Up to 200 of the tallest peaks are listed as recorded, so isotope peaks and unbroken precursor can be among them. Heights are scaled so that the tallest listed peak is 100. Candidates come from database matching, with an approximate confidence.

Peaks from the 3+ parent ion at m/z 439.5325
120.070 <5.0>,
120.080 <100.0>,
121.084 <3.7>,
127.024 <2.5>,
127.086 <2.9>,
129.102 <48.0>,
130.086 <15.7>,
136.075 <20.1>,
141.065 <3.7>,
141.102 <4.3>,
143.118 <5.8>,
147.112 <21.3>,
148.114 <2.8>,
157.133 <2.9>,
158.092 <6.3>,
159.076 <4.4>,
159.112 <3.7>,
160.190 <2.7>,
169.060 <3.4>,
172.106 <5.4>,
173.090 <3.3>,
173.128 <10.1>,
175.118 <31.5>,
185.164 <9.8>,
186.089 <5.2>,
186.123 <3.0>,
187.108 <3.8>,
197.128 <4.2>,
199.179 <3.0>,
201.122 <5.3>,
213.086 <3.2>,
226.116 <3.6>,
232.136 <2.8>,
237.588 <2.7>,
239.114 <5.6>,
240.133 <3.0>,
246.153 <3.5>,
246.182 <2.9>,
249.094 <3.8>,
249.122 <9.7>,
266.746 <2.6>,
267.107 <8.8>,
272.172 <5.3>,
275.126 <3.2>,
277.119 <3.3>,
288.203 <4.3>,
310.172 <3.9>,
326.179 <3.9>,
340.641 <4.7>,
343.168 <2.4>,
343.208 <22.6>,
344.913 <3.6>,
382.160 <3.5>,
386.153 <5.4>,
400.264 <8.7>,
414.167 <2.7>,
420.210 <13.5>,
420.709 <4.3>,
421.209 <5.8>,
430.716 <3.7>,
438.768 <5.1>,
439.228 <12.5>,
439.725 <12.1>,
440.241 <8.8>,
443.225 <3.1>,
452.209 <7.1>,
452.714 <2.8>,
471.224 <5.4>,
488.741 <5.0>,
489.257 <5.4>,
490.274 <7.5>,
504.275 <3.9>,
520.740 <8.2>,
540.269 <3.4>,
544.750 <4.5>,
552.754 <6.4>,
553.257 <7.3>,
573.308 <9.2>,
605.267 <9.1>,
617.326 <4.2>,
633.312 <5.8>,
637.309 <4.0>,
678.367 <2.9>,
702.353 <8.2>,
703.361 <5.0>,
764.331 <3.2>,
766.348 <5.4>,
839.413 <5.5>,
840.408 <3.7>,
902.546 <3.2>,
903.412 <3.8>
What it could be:
1. FEHHEM(+15.99)FPAR [99%]
Modifications: oxidation on M6 | Chemical formula: C59H81N17O16S | Monoisotopic mass: 1315.5768 Da | Explained intensity: 41% | Residues whose order the peaks leave open: F1-E2
Peak assignments:
y1: 175.12
y2: 246.15
y3: 343.21
y3(2+): 172.11
y4: 490.27
y5: 637.31
y6: 766.35
y7: 903.41
y7(2+): 452.21
y8(2+): 520.74
b2: 277.12
b5(2+): 340.64
b6(2+): 414.17
y1-NH3: 158.09
y3-NH3: 326.18
y6-CH4SO: 702.35
y7-CH4SO: 839.41
y7-CH4SO(2+): 420.21
y8-CH4SO(2+): 488.74
a2: 249.12
immonium F: 120.08
immonium F+i: 121.08
y7-CH4SO(2+)+i: 420.71
y7(2+)+i: 452.71
y6-CH4SO+i: 703.36

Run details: The sample is from Arabidopsis thaliana. The study examines how Rubisco large subunit (RbcL) in Arabidopsis is processed at its N-terminus by chloroplast aminopeptidases (MetAP1C, AMPP2) and the acetyltransferase GNAT7. It asks how disrupting this pathway affects Rubisco assembly, stimulation and stability. This dataset is a quantitative proteome analysis related to AMPP2. Proteolysis: trypsin. Measured on Orbitrap Exploris 480 (HCD).